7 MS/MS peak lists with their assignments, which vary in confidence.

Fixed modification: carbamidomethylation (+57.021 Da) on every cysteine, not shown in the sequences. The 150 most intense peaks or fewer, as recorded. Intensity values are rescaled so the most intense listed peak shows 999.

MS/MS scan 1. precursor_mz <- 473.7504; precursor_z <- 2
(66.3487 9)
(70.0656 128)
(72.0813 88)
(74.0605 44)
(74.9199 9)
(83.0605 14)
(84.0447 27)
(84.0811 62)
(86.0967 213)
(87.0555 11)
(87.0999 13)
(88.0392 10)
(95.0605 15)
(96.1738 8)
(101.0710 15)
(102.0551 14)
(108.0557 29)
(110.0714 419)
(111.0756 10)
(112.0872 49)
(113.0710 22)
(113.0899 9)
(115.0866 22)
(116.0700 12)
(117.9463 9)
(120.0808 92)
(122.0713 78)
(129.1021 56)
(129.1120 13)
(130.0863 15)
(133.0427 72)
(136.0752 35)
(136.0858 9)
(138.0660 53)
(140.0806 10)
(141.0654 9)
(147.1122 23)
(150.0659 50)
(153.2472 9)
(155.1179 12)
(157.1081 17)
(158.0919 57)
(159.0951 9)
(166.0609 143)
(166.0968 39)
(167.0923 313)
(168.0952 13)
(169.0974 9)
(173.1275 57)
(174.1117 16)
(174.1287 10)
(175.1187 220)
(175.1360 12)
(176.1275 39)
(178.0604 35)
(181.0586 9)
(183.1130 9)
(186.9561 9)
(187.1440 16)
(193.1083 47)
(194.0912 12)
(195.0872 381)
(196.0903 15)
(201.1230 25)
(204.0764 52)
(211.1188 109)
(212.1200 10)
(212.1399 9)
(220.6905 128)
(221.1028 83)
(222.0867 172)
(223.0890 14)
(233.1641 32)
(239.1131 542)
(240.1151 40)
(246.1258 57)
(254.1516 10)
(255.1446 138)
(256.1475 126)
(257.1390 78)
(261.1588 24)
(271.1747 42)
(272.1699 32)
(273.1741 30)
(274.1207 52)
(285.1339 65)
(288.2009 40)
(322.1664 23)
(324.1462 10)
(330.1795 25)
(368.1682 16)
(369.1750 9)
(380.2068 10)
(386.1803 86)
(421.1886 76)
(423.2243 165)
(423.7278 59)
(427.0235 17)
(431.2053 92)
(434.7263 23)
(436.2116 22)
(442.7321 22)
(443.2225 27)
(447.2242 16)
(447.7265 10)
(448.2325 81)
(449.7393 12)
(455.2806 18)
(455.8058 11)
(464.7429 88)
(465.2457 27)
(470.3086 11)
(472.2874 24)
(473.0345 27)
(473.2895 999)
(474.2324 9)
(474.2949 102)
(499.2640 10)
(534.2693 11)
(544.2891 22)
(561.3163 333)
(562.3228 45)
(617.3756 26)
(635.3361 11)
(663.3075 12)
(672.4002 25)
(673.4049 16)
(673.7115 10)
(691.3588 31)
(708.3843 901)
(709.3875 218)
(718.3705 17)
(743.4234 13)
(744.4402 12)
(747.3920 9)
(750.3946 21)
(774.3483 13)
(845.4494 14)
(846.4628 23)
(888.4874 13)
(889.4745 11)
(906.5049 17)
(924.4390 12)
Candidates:
* THFLCLR: 99%
Modified residues: only the fixed ones
Calculated monoisotopic mass: 945.4855 Da
Precursor mass error: +0.8 ppm
Cleavages seen: 6 of 6
Protein: Ribosomal protein L37 (PF3D7_0706400, C0H4L5)
Fragment annotation: {"175.1187": "y1", "288.2009": "y2", "448.2325": "y3", "561.3163": "y4", "708.3843": "y5", "845.4494": "y6", "423.2243": "y6^2", "239.1131": "b2", "386.1803": "b3", "499.2640": "b4", "157.1081": "y1-H2O", "158.0919": "y1-NH3", "271.1747": "y2-NH3", "431.2053": "y3-NH3", "544.2891": "y4-NH3", "691.3588": "y5-NH3", "221.1028": "b2-H2O", "368.1682": "b3-H2O", "74.0605": "a1", "211.1188": "a2", "464.7429": "precursor-H2O^2", "233.1641": "FL-CO internal", "246.1258": "LC-CO internal", "257.1390": "HF-CO internal", "261.1588": "FL internal", "274.1207": "LC internal", "285.1339": "HF internal", "421.1886": "FLC internal", "534.2693": "FLCL internal", "86.0967": "immonium L/I", "110.0714": "immonium H", "112.0872": "immonium R-NH3", "120.0808": "immonium F", "129.1120": "immonium R", "133.0427": "immonium C(cam)", "87.0999": "immonium L/I+i", "111.0756": "immonium H+i", "113.0899": "immonium R-NH3+i", "159.0951": "y1-NH3+i", "212.1200": "a2+i", "240.1151": "b2+i", "423.7278": "y6^2+i", "465.2457": "precursor-H2O^2+i", "562.3228": "y4+i", "709.3875": "y5+i"}

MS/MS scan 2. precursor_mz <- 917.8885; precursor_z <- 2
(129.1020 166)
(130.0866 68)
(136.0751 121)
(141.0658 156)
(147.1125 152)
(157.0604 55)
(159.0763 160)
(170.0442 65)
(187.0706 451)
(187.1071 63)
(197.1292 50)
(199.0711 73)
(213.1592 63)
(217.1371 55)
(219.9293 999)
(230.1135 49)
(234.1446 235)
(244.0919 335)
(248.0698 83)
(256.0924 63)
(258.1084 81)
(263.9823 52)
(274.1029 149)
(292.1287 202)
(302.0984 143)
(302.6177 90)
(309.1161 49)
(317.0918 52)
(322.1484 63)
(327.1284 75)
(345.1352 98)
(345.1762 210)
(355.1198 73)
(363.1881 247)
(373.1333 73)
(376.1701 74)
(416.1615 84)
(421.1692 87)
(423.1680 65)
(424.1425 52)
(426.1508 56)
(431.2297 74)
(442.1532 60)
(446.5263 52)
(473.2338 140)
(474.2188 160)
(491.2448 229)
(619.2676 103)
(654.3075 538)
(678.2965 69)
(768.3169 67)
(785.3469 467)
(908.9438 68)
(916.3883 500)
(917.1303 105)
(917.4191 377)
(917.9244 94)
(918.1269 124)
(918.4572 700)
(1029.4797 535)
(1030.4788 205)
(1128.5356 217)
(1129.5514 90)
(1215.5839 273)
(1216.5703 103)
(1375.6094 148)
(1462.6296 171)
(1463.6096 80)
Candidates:
* ADGESCSVLMMYQESK: 99%
Modified residues: only the fixed ones
Calculated monoisotopic mass: 1833.7583 Da
Precursor mass error: +2.2 ppm
Cleavages seen: 13 of 15
Protein: Antithrombin-III (SERPINC1, P41361)
Fragment annotation: {"147.1125": "y1", "234.1446": "y2", "363.1881": "y3", "491.2448": "y4", "654.3075": "y5", "785.3469": "y6", "1029.4797": "y8", "1128.5356": "y9", "1215.5839": "y10", "1375.6094": "y11", "1462.6296": "y12", "187.0706": "b2", "244.0919": "b3", "373.1333": "b4", "129.1020": "y1-H2O", "130.0866": "y1-NH3", "345.1762": "y3-H2O", "473.2338": "y4-H2O", "474.2188": "y4-NH3", "768.3169": "y6-NH3", "355.1198": "b4-H2O", "442.1532": "b5-H2O", "159.0763": "a2", "187.1071": "SV internal", "213.1592": "VL internal", "230.1135": "QE-CO internal", "248.0698": "SC internal", "256.0924": "GES-H2O internal", "258.1084": "QE internal", "274.1029": "GES internal", "292.1287": "YQ internal", "302.0984": "DGE internal", "376.1701": "LMM internal", "421.1692": "YQE internal", "423.1680": "MYQ internal", "426.1508": "MMY internal", "431.2297": "SVLM internal", "136.0751": "immonium Y", "1030.4788": "y8+i"}

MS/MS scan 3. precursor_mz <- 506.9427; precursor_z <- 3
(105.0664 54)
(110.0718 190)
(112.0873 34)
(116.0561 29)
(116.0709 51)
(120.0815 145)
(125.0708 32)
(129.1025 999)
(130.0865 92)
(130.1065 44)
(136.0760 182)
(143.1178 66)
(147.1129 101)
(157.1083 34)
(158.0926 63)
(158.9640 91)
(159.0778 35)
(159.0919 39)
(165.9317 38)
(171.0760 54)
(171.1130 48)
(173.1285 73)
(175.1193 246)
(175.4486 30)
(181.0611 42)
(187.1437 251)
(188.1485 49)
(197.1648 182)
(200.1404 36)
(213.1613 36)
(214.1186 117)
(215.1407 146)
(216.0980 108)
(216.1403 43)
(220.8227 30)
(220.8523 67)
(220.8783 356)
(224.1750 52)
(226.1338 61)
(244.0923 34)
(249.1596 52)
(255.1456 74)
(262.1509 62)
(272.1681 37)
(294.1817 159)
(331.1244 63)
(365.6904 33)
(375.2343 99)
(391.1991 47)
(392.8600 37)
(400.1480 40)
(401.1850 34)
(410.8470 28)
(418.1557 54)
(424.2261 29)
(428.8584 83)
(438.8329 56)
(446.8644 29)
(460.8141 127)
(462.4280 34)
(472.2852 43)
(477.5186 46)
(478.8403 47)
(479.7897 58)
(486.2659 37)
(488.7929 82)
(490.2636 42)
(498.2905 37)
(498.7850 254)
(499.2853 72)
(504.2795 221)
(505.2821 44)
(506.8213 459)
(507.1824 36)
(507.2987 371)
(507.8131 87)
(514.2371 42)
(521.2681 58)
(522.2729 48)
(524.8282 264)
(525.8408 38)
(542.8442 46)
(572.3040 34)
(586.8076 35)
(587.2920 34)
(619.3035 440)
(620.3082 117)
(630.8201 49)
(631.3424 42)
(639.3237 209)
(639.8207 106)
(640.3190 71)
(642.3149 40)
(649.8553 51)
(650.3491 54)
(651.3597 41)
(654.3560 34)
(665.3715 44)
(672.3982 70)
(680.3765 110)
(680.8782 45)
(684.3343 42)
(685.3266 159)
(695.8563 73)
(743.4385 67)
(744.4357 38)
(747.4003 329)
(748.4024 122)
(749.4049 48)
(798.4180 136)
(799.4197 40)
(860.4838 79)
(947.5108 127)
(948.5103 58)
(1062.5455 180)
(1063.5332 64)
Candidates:
* KISQDSIKDELSR: 99%
Modified residues: none
Calculated monoisotopic mass: 1517.8049 Da
Precursor mass error: +0.9 ppm
Cleavages seen: 11 of 12
Protein: Exported protein 3 (PF3D7_1024800, Q8IJF6)
Fragment annotation: {"175.1193": "y1", "262.1509": "y2", "375.2343": "y3", "504.2795": "y4", "619.3035": "y5", "747.4003": "y6", "860.4838": "y7", "947.5108": "y8", "1062.5455": "y9", "639.3237": "y11^2", "695.8563": "y12^2", "572.3040": "b5", "157.1083": "y1-H2O", "158.0926": "y1-NH3", "486.2659": "y4-H2O", "365.6904": "y6-NH3^2", "586.8076": "y10-H2O^2", "587.2920": "y10-NH3^2", "224.1750": "b2-H2O", "642.3149": "b6-NH3", "331.1244": "SQD internal", "418.1557": "SQDS internal", "112.0873": "immonium R-NH3", "505.2821": "y4+i", "620.3082": "y5+i", "639.8207": "y11^2+i", "640.3190": "y11^2+2i", "748.4024": "y6+i", "749.4049": "y6+2i", "948.5103": "y8+i"}

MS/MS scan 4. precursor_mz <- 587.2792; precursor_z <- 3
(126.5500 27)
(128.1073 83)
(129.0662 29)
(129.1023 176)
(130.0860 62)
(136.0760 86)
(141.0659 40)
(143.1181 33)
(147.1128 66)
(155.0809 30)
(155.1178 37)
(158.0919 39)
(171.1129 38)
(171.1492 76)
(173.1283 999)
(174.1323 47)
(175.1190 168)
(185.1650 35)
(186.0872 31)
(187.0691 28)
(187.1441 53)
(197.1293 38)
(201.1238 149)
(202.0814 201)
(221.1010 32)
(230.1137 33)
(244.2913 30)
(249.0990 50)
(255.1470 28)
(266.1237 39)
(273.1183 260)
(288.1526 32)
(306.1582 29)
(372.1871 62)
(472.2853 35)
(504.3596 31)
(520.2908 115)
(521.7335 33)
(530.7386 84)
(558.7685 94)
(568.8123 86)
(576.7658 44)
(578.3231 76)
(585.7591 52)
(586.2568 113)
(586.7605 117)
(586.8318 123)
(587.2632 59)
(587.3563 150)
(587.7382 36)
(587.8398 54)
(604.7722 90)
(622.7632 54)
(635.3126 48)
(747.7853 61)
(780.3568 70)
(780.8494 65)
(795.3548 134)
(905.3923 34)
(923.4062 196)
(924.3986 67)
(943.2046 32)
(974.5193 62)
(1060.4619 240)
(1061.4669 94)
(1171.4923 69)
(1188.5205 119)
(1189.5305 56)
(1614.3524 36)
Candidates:
* TVSNAVQHQCDTIMR: 99%
Modified residues: only the fixed ones
Calculated monoisotopic mass: 1758.8141 Da
Precursor mass error: +0.9 ppm
Cleavages seen: 10 of 14
Protein: Plasmodium RESA N-terminal domain-containing protein (PF3D7_0424600, Q8IFM0)
Fragment annotation: {"175.1190": "y1", "306.1582": "y2", "520.2908": "y4", "635.3126": "y5", "795.3548": "y6", "923.4062": "y7", "1060.4619": "y8", "530.7386": "y8^2", "1188.5205": "y9", "780.3568": "y13^2", "201.1238": "b2", "288.1526": "b3", "158.0919": "y1-NH3", "905.3923": "y7-H2O", "521.7335": "y8-H2O^2", "1171.4923": "y9-NH3", "173.1283": "a2", "143.1181": "AV-CO internal", "171.1129": "AV internal", "186.0872": "NA internal", "202.0814": "SN internal", "266.1237": "QH internal", "273.1183": "SNA internal", "372.1871": "VSNA internal", "174.1323": "a2+i", "1061.4669": "y8+i", "1189.5305": "y9+i"}

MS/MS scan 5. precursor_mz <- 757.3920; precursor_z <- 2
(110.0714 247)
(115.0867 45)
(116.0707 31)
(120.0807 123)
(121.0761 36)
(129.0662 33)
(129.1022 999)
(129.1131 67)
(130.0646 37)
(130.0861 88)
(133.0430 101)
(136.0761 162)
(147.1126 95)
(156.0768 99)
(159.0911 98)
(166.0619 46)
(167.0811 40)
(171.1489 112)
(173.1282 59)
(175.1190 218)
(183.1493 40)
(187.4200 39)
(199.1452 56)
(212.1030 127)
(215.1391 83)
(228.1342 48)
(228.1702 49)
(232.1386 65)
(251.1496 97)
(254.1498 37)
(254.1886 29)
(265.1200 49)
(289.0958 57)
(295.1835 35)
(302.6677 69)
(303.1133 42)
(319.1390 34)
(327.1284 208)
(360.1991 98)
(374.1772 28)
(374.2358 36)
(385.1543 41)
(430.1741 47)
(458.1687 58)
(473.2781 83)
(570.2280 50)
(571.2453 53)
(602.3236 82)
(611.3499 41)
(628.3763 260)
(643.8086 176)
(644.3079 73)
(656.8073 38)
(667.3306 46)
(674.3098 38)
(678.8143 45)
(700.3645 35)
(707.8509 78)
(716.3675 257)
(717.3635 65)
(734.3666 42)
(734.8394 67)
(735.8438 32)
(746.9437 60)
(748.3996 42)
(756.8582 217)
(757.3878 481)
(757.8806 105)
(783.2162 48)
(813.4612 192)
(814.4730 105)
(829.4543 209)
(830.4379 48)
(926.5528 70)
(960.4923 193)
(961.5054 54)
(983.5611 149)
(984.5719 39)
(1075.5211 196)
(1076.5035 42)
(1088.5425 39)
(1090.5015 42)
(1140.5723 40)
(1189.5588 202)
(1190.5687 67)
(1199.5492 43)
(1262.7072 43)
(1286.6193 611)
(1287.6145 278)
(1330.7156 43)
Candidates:
* VKPNDMLNELQGR: 99%
Modified residues: none
Calculated monoisotopic mass: 1512.7719 Da
Precursor mass error: -1.6 ppm
Cleavages seen: 12 of 12
Protein: ATP-dependent protease ATPase subunit ClpY (PF3D7_0907400, Q8I377)
Fragment annotation: {"175.1190": "y1", "232.1386": "y2", "360.1991": "y3", "473.2781": "y4", "602.3236": "y5", "716.3675": "y6", "829.4543": "y7", "960.4923": "y8", "1075.5211": "y9", "1189.5588": "y10", "1286.6193": "y11", "643.8086": "y11^2", "707.8509": "y12^2", "228.1702": "b2", "667.3306": "b6-H2O", "757.3878": "precursor^2", "327.1284": "PND internal", "458.1687": "PNDM internal", "129.1131": "immonium R", "644.3079": "y11^2+i", "1190.5687": "y10+i", "1287.6145": "y11+i"}

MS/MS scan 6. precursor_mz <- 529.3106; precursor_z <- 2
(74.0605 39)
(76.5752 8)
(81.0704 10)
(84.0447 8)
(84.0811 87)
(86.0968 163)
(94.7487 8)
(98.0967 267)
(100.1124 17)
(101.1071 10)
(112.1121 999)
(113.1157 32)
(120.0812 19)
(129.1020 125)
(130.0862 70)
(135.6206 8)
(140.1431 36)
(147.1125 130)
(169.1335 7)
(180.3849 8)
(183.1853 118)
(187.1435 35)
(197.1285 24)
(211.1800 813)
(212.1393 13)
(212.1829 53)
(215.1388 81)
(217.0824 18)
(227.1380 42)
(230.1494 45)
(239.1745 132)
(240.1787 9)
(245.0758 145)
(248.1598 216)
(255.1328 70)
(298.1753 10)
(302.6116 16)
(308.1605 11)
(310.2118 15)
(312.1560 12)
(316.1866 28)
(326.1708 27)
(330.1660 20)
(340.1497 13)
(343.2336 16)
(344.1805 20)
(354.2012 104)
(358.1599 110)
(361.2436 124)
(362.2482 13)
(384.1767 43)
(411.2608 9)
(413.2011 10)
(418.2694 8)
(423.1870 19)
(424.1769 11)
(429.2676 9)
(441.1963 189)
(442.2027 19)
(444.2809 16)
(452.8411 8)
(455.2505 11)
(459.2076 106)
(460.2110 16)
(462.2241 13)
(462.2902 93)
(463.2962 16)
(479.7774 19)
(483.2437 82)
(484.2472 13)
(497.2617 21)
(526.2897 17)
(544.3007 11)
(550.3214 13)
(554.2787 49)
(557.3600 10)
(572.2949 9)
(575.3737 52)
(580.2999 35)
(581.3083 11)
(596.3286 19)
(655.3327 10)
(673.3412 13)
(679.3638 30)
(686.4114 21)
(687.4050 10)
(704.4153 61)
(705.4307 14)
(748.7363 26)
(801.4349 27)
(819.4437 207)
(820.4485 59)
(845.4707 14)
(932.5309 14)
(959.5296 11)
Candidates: not identified

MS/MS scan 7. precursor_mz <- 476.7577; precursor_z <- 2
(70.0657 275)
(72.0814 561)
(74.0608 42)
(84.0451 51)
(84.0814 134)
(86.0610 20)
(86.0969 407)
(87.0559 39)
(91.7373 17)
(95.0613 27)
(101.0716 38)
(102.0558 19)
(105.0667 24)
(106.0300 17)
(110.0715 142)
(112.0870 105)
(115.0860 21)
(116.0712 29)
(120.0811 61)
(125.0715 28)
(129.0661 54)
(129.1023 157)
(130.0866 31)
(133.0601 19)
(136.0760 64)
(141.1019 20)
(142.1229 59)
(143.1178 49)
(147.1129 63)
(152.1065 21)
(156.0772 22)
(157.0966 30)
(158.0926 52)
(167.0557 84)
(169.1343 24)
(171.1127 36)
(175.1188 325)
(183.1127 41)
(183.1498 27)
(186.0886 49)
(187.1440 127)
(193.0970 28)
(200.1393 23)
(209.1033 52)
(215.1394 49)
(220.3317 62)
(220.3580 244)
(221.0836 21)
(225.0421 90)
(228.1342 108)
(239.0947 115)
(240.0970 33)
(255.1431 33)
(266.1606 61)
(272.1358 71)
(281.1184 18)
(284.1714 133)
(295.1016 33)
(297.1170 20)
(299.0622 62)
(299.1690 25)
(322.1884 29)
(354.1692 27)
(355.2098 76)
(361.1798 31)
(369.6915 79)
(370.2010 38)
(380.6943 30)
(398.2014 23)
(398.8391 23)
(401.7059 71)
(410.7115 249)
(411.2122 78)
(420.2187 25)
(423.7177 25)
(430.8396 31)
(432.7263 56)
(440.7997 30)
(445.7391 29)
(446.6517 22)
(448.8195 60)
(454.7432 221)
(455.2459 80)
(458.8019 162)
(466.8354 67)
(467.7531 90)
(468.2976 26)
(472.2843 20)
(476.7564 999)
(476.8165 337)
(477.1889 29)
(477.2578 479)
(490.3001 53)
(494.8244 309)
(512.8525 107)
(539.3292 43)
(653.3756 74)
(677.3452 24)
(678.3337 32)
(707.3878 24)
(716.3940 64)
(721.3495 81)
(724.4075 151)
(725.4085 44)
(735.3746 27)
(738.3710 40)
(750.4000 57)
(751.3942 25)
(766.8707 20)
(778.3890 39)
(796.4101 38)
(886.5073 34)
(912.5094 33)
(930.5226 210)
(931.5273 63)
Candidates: no confident match

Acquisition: The sample was taken from Plasmodium falciparum 3D7. Digestion: trypsin. The spectra come from Q Exactive HF, and fragmentation was by HCD.